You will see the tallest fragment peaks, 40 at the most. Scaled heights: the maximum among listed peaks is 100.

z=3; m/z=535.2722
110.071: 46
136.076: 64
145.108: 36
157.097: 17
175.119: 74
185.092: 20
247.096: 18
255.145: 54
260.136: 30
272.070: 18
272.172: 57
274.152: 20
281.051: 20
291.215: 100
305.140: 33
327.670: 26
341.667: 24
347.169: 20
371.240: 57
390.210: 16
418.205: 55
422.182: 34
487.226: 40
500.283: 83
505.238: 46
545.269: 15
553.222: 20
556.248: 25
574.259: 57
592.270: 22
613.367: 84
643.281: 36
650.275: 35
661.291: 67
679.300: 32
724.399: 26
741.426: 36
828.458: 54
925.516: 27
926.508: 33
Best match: (+144.10)-DSASSSPSQLEVPR
How sure: secure
Mods: an iTRAQ 4-plex tag on the N-terminus; Theoretical neutral mass: 1602.7971 Da; Share of listed intensity explained: 64%; Stretches of unproven order: none
Peak identities:
- tag ion, 145.108
- internal-SP-CO, 157.097
- y1, 175.119
- internal-SP, 185.092
- y2-NH3, 255.145
- b1, 260.136
- y2, 272.172
- b2, 347.169
- y3, 371.240
- a3, 390.210
- b3, 418.205
- b4-H2O, 487.226
- y4, 500.283
- b4, 505.238
- b5-H2O, 574.259
- b5, 592.270
- y5, 613.367
- b6-H2O, 661.291
- b6, 679.300
- y6-NH3, 724.399
- y6, 741.426
- y7, 828.458
- y8, 925.516

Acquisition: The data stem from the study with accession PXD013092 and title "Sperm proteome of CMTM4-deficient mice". The sample is from Mus musculus. Recorded for this sample: material: sperm; itraq mix: Cmtm4 knockout and wild type. Protease: trypsin. Spectrometer: Q Exactive.